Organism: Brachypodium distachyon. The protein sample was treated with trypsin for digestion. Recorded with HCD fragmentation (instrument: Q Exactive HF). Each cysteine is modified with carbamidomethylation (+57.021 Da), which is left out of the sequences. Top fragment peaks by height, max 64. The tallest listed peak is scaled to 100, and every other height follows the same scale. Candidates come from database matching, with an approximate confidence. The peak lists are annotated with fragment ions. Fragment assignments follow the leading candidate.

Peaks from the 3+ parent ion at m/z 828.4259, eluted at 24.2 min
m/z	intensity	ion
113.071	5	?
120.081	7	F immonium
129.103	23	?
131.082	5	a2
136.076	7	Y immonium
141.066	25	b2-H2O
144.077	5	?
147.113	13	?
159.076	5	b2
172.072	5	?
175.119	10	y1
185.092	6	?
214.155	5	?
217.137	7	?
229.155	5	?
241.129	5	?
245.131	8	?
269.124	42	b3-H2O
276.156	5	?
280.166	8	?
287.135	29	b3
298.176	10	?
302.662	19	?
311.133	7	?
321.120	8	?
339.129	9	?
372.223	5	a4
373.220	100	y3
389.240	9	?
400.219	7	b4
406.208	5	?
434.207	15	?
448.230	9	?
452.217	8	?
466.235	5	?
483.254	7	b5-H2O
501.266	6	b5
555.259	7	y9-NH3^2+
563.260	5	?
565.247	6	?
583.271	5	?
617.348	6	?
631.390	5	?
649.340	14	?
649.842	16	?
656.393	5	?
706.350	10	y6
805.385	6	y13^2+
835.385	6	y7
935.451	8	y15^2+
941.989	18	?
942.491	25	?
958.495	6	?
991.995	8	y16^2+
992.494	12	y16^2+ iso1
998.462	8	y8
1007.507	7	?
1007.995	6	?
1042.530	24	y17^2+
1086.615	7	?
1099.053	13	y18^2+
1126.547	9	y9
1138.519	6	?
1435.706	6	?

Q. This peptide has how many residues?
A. The peptide is 21 residues long.

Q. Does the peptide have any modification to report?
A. No, none to report.

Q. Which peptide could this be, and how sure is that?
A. GTQITLFLRPDDKYEFADPTR [firm, 99%]

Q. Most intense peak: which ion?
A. m/z 373.220, ion y3, the last 3 residues (PTR), charge 1+.

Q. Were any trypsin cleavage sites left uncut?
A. 1, on the C-terminal side of K13.